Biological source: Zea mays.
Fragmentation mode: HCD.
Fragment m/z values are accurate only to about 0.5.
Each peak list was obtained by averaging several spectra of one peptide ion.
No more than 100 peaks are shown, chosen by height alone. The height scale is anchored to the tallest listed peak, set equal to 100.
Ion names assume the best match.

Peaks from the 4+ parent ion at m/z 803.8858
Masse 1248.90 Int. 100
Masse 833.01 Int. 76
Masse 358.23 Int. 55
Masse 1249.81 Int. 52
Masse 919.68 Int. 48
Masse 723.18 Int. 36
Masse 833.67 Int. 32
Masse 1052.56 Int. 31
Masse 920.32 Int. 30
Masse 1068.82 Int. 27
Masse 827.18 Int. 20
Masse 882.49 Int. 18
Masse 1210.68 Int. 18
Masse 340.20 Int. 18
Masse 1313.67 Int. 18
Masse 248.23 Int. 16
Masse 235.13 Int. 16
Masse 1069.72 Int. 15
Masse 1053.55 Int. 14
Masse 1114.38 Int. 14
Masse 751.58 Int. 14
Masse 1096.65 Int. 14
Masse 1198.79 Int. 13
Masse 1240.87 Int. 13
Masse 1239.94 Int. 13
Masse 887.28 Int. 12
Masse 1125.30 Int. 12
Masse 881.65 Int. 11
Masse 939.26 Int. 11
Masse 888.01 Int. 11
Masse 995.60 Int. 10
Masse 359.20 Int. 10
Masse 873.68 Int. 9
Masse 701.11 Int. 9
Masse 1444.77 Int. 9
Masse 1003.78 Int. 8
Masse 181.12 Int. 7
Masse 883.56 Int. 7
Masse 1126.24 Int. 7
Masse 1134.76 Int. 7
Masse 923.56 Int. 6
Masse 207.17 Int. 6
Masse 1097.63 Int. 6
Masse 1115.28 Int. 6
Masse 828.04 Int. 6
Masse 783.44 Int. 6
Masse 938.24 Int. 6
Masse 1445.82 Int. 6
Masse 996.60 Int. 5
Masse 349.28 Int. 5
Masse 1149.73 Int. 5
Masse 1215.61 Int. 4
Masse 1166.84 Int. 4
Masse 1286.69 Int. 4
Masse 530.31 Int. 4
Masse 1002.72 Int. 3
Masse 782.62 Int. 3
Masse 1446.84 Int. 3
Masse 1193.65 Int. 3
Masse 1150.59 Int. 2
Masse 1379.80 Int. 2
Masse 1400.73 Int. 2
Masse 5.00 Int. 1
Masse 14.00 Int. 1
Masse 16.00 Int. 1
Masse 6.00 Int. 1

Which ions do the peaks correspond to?
mz,ion
248.23,y2+
181.12,y3++
751.58,y6+
882.49,y7+
995.60,y8+
1096.65,y9+
1210.68,y10+
1444.77,y12+
723.18,y12++
1114.38,y18++
1248.90,y21++
833.01,y21+++
887.28,y22+++
919.68,y23+++
358.23,b3+
1193.65,y10-NH3+
340.20,b3-H2O+
359.20,b3+ iso1
883.56,y7+ iso1
996.60,y8+ iso1
1097.63,y9+ iso1
1445.82,y12+ iso1

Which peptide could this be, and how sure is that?
EDLVPYPGDDRWPVEPHNTIMMMQITK
ID confidence: high

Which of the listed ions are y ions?
y2, y3, y6, y7, y8, y9, y10, y12, y18, y21, y22 and y23.